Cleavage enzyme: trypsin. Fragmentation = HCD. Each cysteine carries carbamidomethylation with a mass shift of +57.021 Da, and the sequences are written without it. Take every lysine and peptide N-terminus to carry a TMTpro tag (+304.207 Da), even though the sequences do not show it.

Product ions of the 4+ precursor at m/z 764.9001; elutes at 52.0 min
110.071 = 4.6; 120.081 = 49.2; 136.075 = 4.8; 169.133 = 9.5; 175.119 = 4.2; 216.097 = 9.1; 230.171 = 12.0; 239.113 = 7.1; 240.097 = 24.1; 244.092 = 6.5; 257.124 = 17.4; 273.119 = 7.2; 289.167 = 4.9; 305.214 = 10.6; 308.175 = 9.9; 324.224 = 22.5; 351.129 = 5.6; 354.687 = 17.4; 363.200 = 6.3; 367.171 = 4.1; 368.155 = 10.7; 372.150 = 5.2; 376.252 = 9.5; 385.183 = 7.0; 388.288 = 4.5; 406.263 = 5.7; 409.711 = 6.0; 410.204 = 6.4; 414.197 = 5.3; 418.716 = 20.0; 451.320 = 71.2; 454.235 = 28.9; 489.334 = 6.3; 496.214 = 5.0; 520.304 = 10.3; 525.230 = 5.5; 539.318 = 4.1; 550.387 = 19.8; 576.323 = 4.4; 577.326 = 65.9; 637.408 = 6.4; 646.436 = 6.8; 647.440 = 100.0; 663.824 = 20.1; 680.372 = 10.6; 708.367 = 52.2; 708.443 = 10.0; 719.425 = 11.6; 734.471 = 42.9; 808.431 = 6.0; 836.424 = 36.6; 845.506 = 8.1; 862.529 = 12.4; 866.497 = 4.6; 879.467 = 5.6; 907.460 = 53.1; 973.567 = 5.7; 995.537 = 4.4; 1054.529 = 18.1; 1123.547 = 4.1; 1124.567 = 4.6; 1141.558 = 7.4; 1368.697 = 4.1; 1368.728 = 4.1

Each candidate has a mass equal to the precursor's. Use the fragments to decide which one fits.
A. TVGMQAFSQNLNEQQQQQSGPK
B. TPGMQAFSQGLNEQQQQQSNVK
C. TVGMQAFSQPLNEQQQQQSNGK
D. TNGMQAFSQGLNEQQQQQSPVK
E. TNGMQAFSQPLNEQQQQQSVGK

Candidate D. Matched b and y ions by option: 3 for A, 4 for B, 2 for C, 14 for D and 9 for E.

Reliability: confident
Matched peaks:
120.081,immonium F
216.097,internal SQ
244.092,internal NE
257.124,internal QQ
273.119,internal SQG
305.214,cleaved tag
324.224,y3^2
372.150,internal NEQ
385.183,internal QQQ
406.263,b1
414.197,internal GLNE
451.320,y1
520.304,b2
550.387,y2
577.326,b3
647.440,y3
680.372,a4
708.367,b4
734.471,y4
808.431,a5
836.424,b5
845.506,y5-NH3
862.529,y5
879.467,a6
907.460,b6
973.567,y6-NH3
1054.529,b7
1123.547,b8-H2O
1141.558,b8